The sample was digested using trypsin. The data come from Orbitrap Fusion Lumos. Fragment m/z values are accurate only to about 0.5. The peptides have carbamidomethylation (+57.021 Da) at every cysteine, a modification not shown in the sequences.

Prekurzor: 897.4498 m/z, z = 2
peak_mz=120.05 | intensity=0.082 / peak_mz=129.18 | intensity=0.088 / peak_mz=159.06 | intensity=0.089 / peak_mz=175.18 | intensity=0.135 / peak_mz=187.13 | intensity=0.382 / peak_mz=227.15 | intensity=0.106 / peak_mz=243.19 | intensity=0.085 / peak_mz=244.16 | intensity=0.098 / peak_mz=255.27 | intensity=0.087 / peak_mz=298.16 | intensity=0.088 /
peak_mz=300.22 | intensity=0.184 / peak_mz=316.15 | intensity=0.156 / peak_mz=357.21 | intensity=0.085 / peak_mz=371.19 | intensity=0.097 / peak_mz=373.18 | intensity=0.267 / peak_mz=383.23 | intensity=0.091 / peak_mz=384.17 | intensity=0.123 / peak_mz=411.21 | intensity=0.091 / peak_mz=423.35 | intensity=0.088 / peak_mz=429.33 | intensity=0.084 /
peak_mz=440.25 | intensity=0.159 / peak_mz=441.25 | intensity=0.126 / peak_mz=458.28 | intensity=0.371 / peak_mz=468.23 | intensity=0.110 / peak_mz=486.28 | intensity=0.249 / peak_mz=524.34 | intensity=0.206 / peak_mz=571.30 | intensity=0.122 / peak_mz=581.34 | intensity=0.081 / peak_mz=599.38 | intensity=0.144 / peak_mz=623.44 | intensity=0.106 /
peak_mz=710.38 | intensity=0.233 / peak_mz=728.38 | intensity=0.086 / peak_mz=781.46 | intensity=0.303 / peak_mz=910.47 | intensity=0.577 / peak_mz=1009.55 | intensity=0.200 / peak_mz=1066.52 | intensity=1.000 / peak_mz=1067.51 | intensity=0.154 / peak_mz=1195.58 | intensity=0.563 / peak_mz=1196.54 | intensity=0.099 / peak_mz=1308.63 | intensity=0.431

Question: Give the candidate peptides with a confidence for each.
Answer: GEEGILEGVEASVTTFR
Match confidence: secure

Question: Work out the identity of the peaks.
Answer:
- 175.18: y1+ +R
- 423.35: y3+ +TF
- 524.34: y4+ +T
- 623.44: y5+ +V
- 781.46: y7+ +AS
- 910.47: y8+ +E
- 1009.55: y9+ +V
- 1066.52: y10+ +G
- 1195.58: y11+ +E
- 1308.63: y12+ +L
- 187.13: b2+ +GE
- 316.15: b3+ +E
- 373.18: b4+ +G
- 486.28: b5+ +I
- 599.38: b6+ +L
- 728.38: b7+ +E
- 298.16: b3-H2O+
- 468.23: b5-H2O+
- 581.34: b6-H2O+
- 159.06: a2+
- 458.28: a5+
- 571.30: a6+
- 710.38: y6+ or b7-H2O+
- 120.05: immonium F
- 1067.51: y10+ 13C
- 1196.54: y11+ 13C

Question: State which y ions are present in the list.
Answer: y1, y3, y4, y5, y7, y8, y9, y10, y11 and y12.